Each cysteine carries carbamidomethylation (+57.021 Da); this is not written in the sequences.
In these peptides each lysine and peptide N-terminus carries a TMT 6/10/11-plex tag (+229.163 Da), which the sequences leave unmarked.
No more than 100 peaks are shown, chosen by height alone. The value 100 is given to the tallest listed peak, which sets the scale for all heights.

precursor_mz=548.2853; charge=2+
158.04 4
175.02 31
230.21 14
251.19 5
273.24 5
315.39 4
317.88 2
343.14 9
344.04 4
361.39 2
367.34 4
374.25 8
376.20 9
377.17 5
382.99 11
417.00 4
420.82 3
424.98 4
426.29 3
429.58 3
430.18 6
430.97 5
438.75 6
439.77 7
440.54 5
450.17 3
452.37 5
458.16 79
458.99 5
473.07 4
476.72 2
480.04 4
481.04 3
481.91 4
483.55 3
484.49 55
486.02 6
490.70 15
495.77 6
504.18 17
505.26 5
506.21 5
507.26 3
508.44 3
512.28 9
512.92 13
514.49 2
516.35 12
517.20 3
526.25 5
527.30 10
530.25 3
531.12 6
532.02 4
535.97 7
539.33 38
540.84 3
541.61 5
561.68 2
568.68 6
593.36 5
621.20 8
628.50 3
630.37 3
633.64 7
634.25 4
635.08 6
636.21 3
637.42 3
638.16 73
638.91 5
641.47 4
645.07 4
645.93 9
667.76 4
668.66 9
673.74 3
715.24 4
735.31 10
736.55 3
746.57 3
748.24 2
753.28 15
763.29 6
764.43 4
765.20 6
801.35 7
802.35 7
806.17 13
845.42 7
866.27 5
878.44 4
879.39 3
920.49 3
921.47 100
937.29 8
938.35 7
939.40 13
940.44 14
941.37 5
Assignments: 175.02 y1+; 343.14 b1+; 430.18 a2+; 458.16 b2+; 458.99 b2+ M+1; 539.33 prec-H2O++; 638.16 y5+; 735.31 b4+; 753.28 y6+; 921.47 b6+
Best match: IDYNADR, probability 98%
Molecular formula: C44[13C]4H75N12[15N]O16
Precursor mass error: +0.1 ppm
Matched intensity: 40%
Bond coverage: 4 of 6
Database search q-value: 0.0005
Neutral mass: 1094.556 Da

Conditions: The sample material stems from Paratrimastix pyriformis. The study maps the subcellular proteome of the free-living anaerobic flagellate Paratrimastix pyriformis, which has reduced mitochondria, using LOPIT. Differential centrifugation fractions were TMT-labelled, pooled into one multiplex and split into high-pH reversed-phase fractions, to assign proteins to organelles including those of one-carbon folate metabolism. Conditions of this sample: material: cells; tmt channels: differential centrifugation subcellular fractions (LOPIT). The sample was digested using trypsin. Instrument = Orbitrap Fusion; fragmentation = CID. Fragment tolerance: 0.5 m/z.